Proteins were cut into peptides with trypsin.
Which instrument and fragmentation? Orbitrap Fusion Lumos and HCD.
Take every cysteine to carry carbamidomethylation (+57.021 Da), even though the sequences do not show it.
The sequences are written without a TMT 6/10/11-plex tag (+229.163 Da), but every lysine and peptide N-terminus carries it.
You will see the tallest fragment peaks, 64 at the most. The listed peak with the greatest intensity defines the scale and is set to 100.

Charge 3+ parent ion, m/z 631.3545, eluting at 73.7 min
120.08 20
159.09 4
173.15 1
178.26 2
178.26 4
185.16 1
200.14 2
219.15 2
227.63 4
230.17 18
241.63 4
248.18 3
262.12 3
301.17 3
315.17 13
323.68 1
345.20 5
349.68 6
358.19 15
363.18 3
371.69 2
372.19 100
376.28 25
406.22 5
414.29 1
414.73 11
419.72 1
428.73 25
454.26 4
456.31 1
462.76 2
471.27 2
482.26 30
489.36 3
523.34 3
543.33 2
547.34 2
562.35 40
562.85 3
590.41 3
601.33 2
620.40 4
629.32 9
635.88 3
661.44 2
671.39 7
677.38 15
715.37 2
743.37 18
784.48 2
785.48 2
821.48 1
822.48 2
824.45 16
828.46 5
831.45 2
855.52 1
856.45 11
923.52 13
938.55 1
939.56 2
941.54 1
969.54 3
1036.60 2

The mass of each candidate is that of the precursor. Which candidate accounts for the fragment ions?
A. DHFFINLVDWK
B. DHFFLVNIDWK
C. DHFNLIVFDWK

C (DHFNLIVFDWK). Matched b and y fragment ions: 8 for A, 8 for B and 16 for C.

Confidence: secure, 99%
Peak labels: 120.08 = imm F; 159.09 = imm W; 230.17 = cleaved tag; 241.63 = b2++; 262.12 = internal-FN; 315.17 = b3++; 345.20 = b1; 363.18 = b4-H2O++; 372.19 = b4++; 376.28 = y1; 419.72 = b5-H2O++; 428.73 = b5++; 454.26 = a2; 482.26 = b2; 562.35 = y2; 601.33 = a3; 629.32 = b3; 677.38 = y3; 715.37 = a4; 743.37 = b4; 824.45 = y4; 828.46 = a5; 856.45 = b5; 923.52 = y5; 941.54 = a6; 969.54 = b6; 1036.60 = y6